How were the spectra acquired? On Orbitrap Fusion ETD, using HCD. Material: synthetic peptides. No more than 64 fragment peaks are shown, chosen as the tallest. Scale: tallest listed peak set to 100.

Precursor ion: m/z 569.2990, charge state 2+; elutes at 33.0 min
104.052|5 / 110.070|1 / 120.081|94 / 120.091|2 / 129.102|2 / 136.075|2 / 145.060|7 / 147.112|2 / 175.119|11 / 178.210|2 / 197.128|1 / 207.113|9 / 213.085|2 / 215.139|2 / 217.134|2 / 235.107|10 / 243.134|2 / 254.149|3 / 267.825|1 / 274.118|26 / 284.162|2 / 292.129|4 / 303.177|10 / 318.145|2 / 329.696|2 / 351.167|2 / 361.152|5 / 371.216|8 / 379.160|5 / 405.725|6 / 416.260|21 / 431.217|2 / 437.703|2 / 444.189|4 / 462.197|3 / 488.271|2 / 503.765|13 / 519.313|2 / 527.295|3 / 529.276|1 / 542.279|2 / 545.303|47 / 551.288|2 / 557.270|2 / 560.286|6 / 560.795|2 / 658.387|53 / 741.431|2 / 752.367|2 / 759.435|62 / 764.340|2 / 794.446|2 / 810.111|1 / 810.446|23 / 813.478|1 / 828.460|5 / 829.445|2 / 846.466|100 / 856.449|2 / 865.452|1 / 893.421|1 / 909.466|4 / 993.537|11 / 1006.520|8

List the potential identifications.
GSFSTLEIQR (99%)

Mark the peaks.
F immonium = 120.081, b(2) = 145.060, y(1) = 175.119, int TL-H2O = 197.128, int SF-CO = 207.113, int TL = 215.139, int SF = 235.107, int LE = 243.134, b(3)-H2O = 274.118, b(3) = 292.129, y(2) = 303.177, y(5)^2+ = 329.696, a(4) = 351.167, b(4)-H2O = 361.152, y(6)-H2O^2+ = 371.216, b(4) = 379.160, y(3) = 416.260, int STLE = 431.217, b(5)-H2O = 462.197, y(4)-H2O = 527.295, y(4) = 545.303, parent-H2O^2+ = 560.286, parent-H2O^2+ isotope = 560.795, y(5) = 658.387, y(6) = 759.435, y(7)-H2O = 828.460, y(7)-NH3 = 829.445, y(7) = 846.466, y(8) = 993.537
Apparently also in the isolation window: MPDFQSTALK (2+, m/z 569.28): y(1) = 147.112, y(5) = 519.313, y(7) = 794.446, y(8) = 909.466, y(9) = 1006.520